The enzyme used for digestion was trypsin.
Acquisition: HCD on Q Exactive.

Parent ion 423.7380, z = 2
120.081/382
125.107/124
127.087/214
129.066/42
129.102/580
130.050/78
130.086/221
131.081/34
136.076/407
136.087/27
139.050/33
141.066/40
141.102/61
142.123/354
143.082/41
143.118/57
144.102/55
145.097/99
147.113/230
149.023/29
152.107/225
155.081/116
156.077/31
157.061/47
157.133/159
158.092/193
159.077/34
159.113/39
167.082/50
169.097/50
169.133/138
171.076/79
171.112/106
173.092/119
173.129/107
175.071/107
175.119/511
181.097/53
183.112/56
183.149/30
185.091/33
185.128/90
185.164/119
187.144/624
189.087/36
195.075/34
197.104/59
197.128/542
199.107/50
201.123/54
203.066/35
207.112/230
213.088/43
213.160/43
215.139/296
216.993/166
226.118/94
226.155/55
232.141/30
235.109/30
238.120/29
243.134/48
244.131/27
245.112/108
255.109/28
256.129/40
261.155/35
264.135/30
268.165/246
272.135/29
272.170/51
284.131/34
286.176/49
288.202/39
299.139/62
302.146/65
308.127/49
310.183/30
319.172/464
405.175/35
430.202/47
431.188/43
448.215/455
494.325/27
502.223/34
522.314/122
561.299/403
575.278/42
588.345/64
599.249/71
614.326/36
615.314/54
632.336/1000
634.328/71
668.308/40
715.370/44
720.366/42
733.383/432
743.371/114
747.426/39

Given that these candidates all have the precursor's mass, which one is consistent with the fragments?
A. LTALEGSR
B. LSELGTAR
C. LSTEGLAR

The answer is A, LTALEGSR.

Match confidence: confident, 99%
Fragment ions: y1 +R at 175.119 | y3 +GS at 319.172 | y4 +E at 448.215 | y5 +L at 561.299 | y6 +A at 632.336 | y7 +T at 733.383 | b2 +LT at 215.139 | b3 +A at 286.176 | y1-NH3 at 158.092 | y3-NH3 at 302.146 | y4-H2O at 430.202 | y4-NH3 at 431.188 | y6-H2O at 614.326 | y6-NH3 at 615.314 | y7-H2O at 715.370 | b2-H2O at 197.128 | b3-H2O at 268.165 | a2 at 187.144 | int. TA-CO at 145.097 | int. TA-H2O at 155.081 | int. AL-CO at 157.133 | int. TA at 173.092 | int. AL at 185.128 | int. LE at 243.134